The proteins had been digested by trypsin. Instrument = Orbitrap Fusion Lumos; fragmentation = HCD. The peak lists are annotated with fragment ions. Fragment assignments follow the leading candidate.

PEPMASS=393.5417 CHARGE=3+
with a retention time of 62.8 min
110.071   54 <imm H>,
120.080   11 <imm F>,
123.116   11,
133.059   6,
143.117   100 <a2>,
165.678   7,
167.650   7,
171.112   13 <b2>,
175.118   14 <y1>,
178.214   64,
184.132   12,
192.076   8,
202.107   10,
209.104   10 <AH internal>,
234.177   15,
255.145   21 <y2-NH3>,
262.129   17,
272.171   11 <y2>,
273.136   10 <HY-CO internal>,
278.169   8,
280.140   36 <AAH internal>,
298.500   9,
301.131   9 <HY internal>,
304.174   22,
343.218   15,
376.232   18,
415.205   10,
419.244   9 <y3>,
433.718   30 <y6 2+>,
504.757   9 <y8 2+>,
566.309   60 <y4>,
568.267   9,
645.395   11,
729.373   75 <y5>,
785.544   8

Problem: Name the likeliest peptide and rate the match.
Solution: GLAAHYFFPR, probability 0.99

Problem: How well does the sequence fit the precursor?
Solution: By calculation the m/z is 393.5417, which means an error of 0.0 ppm.

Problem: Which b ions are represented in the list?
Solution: b2.